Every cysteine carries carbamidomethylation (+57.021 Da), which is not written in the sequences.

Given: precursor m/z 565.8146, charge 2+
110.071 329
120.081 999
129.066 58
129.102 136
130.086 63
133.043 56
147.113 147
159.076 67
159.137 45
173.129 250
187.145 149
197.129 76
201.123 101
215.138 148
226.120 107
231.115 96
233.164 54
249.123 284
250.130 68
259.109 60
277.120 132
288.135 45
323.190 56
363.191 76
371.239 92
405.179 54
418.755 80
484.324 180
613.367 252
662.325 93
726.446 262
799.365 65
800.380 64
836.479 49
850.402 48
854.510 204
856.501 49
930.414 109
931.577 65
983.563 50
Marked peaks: y2 (215.138), y3 (371.239), y4 (484.324), y5 (613.367), y6 (726.446), y7 (854.510), y8 (983.563), b2 (277.120), b3 (405.179), y2-H2O (197.129), y7-H2O++ (418.755), b2-H2O (259.109), a2 (249.123), immonium F (120.081)
Best hit: FEQLELRPV [99%]
Mods: none; Formula: C52H83N13O15; Monoisotopic mass: 1129.6132 Da; Error: +1.3 ppm; Intensity explained: 54%; Bond coverage: 7 of 8; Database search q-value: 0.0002; Measured neutral mass: 1129.615 Da; Peptide ends: one end was not made by the enzyme

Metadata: This sample is of Homo sapiens origin. The digesting enzyme was trypsin. The method of fragmentation was HCD.